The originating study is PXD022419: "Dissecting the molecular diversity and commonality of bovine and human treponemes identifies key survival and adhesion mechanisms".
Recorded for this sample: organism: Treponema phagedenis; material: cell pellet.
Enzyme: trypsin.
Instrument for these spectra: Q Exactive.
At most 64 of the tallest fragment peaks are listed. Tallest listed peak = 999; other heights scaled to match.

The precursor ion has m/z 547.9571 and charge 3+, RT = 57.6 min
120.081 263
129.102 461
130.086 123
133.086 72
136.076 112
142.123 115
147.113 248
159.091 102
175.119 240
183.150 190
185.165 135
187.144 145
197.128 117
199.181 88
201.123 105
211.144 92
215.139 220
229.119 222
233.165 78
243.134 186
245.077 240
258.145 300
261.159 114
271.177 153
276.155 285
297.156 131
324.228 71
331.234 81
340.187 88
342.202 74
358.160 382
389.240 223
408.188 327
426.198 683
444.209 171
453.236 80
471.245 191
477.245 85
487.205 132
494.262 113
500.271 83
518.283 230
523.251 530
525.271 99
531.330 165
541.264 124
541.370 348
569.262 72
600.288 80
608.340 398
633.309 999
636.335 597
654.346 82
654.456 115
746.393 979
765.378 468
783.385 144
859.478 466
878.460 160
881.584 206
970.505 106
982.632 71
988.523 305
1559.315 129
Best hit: EGKEPIELLDEIEK
Estimated confidence: secure
Modifications: none | Formula: C72H120N16O27 | Mass error: -0.9 ppm | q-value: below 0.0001 | Stretches of unproven order: E1-E4
Fragment matches: 633.309 = y5; 746.393 = y6; 426.198 = b4-H2O; 636.335 = b6-H2O; 523.251 = b5-H2O; 765.378 = b7-H2O; 859.478 = y7; 129.102 = y1-H2O; 358.160 = int(LDE); 988.523 = y8; 258.145 = y2-H2O; 276.155 = y2; 147.113 = y1; 245.077 = int(DE); 518.283 = y4; 389.240 = y3; 229.119 = int(LD); 471.245 = int(ELLD); 183.150 = int(PI-CO); 243.134 = int(IE); 444.209 = b4; 878.460 = b8-H2O; 783.385 = b7; 487.205 = int(DEIE); 297.156 = b3-H2O; 541.264 = b5; 130.086 = y1-NH3; 970.505 = y8-H2O; 201.123 = int(LD-CO); 211.144 = int(PI); 340.187 = int(EPI); 500.271 = y4-H2O; 654.346 = b6; 342.202 = int(LLD)
Probable co-eluting peptide: LTGGILPIIAK/2 at m/z 548.36, with 215.139 = b2; 331.234 = y3; 541.370 = y5; 654.456 = y6; 881.584 = y9; 982.632 = y10